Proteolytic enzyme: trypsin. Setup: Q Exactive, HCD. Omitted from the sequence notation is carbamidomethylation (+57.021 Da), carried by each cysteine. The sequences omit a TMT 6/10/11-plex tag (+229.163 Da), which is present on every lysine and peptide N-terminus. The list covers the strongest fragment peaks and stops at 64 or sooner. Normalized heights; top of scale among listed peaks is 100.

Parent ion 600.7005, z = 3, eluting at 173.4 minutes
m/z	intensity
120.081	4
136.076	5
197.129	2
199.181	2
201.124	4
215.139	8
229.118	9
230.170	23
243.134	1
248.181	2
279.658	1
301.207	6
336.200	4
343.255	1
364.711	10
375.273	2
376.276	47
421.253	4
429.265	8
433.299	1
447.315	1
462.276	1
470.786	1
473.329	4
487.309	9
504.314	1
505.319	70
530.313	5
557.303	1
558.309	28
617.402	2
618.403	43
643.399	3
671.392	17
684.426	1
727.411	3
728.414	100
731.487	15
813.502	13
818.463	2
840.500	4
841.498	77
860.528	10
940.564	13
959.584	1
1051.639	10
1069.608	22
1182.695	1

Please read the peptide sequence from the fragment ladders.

From precursor m/z 600.7005 and charge 3+, the neutral mass comes to 1799.080 Da.

y ladder, starting at 19.018 for water plus a proton, read from the C-terminus:
y1 376.276: +357.258 = K(+229.16)
y2 505.319: +129.043 = E
y3 618.403: +113.084 = L/I
y4 731.487: +113.084 = L/I
y5 860.528: +129.041 = E
Delta (MH+ - last y): 939.56 = a gap (residues unknown)

With a proton (1.007) as the starting point, the b ladder from the N-terminus reads:
b1 301.207: +300.200 = A with the terminal +229.16
b2 429.265: +128.058 = Q
b3 558.309: +129.044 = E
b4 671.392: +113.083 = L/I
b5 728.414: +57.022 = G
b6 841.498: +113.084 = L/I
b7 940.564: +99.066 = V
b8 1069.608: +129.044 = E
b9 1182.695: +113.087 = L/I
End of the b ladder to MH+ - H2O: 599.38 = a gap (residues unknown)

The matched peptide reads AQELGLVELLEK and has a calculated mass of 1799.081 Da. Caveat: nothing in these steps tells L from I.

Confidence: confident, 99%
Fragment matches: b5 (728.414); b6 (841.498); y2 (505.319); y1 (376.276); y3 (618.403); b3 (558.309); tag ion (230.170); b8 (1069.608); b4 (671.392); y4 (731.487); b7 (940.564); a6 (813.502); y5 (860.528); internal VE (229.118); y2-H2O (487.309); internal EL-CO (215.139); b2 (429.265); b1 (301.207); a3 (530.313); internal VE-CO (201.124); a4 (643.399); internal EL (243.134); b9 (1182.695)